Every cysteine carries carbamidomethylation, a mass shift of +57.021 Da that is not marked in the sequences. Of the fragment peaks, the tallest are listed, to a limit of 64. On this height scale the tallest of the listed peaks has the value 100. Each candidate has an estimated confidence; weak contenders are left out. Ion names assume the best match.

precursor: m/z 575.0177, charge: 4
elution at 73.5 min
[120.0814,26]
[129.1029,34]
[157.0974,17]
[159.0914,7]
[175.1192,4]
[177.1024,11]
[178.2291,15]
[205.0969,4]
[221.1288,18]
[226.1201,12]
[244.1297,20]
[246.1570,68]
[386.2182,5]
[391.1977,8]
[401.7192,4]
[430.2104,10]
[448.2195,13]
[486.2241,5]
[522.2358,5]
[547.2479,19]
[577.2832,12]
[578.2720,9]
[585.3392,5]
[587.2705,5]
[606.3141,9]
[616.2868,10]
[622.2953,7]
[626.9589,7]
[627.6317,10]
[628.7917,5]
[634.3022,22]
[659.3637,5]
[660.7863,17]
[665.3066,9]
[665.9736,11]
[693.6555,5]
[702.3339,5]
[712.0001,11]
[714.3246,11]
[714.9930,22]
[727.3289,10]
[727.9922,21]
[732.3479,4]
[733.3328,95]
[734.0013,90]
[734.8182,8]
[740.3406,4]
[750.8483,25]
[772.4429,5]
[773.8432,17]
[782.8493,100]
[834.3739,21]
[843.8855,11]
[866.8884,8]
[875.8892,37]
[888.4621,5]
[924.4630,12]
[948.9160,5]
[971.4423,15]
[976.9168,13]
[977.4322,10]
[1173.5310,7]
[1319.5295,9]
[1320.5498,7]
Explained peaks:
175.1192: y1 +R
246.1570: y2 +A
547.2479: y5 +GED
733.3328: y6 +W
834.3739: y7 +T
971.4423: y8 +H
486.2241: y8 2+
1173.5310: y10 +TT
587.2705: y10 2+
1320.5498: y11 +M(ox)
660.7863: y11 2+
782.8493: y13 2+ +PF
522.2358: y13 3+
626.9589: y15 3+ +KW
665.3066: y16 3+ +D
714.3246: y17 3+ +F
157.0974: b2 +VG
732.3479: b12 2+
578.2720: y10-H2O 2+
628.7917: y11-CH4SO 2+
750.8483: y13-CH4SO 2+
773.8432: y13-H2O 2+
129.1029: a2
177.1024: GF-CO internal
205.0969: GF internal
244.1297: DK internal
391.1977: FDK internal
430.2104: DKW internal
448.2195: GFDK internal
120.0814: imm. F
159.0914: imm. W
Proposed peptide: VGFDKWPFM(ox)TTHTWGEDAR
Reliability: 99%
Chemical formula: C105H145N27O30S
Calculated monoisotopic mass: 2296.0371 Da
Share of listed intensity explained: 58%
Protein match: Neuroendocrine convertase 2 (Pcsk2, P21661)
Protein positions: 546-564
Organism: Mus musculus

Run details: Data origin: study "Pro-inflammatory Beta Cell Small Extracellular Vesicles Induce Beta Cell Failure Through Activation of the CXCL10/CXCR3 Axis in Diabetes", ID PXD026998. The material is from Mus musculus. Digest: trypsin. Spectra from Orbitrap Fusion Lumos, fragmentation method HCD.